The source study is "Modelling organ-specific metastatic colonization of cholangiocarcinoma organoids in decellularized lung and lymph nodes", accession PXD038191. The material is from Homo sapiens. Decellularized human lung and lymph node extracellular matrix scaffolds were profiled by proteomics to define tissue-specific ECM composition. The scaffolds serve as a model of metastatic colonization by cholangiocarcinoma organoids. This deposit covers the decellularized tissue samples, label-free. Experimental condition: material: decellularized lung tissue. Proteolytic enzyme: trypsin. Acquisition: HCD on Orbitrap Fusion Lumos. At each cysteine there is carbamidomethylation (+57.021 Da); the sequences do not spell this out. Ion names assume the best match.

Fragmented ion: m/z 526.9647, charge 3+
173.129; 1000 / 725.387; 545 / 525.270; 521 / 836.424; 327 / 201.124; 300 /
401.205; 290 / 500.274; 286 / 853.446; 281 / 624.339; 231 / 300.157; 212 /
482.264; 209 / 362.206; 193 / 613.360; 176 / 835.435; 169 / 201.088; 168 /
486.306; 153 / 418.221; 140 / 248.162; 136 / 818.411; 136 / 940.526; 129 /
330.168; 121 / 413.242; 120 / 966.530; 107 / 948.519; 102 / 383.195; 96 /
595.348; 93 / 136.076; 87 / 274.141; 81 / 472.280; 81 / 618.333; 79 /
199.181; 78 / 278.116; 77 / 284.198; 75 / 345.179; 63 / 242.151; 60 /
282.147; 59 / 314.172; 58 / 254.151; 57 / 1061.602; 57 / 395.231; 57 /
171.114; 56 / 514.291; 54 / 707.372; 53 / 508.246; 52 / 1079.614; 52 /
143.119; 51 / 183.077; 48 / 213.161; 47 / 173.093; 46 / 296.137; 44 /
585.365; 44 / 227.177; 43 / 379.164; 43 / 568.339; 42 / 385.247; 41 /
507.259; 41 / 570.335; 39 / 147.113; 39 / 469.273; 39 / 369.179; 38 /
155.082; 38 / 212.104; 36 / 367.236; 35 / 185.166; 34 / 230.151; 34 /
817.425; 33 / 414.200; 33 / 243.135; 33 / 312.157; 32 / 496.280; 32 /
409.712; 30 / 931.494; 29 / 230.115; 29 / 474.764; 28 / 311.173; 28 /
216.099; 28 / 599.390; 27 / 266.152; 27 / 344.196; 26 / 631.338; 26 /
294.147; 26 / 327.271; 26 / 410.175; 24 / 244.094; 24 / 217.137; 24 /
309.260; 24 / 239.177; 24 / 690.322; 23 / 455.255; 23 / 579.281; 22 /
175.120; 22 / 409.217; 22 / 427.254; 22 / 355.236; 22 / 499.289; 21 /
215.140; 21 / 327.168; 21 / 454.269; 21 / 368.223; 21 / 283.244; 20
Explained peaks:
  136.076 imm(Y)
  143.119 int. AV-CO
  147.113 y1
  171.114 int. AV
  173.093 y3-NH3^2
  173.129 a2
  183.077 int. EA-H2O
  185.166 int. VL-CO
  199.181 int. LI-CO
  201.088 int. EA
  201.124 b2
  212.104 int. QT-H2O
  213.161 int. VL
  215.140 int. LE-CO
  216.099 int. NT
  227.177 int. LI
  230.115 int. QT
  230.151 y2-H2O
  242.151 int. IQ
  243.135 int. LE
  248.162 y2
  278.116 int. YN
  282.147 int. EAV-H2O
  284.198 int. AVL
  300.157 int. EAV
  312.157 b3-H2O
  314.172 int. LEA
  330.168 b3
  344.196 y3-H2O
  345.179 y3-NH3
  355.236 int. LIQ
  362.206 y3
  379.164 int. YNT
  383.195 b4-H2O
  401.205 b4
  413.242 int. LEAV
  418.221 y7-H2O^2
  472.280 a5
  474.764 y8-H2O^2
  482.264 b5-H2O
  500.274 b5
  507.259 y4-H2O
  508.246 y4-NH3
  525.270 y4
  585.365 a6
  595.348 b6-H2O
  613.360 b6
  624.339 y5
  707.372 y6-H2O
  725.387 y6
  835.435 y7-H2O
  836.424 y7-NH3
  853.446 y7
  948.519 y8-H2O
  966.530 y8
  1061.602 y9-H2O
  1079.614 y9
Rank 1: SLEAVLIQTVYNTK
Confidence: 0.99
Runners-up: none
Modified residues: none
Elemental formula: C71H119N17O23
Monoisotopic mass: 1577.8665 Da
Precursor error: +3.7 ppm
Intensity explained: 81%
Protein's organism: Homo sapiens
Termini: one end was not made by the enzyme
Residues the ladder does not order: S1-L2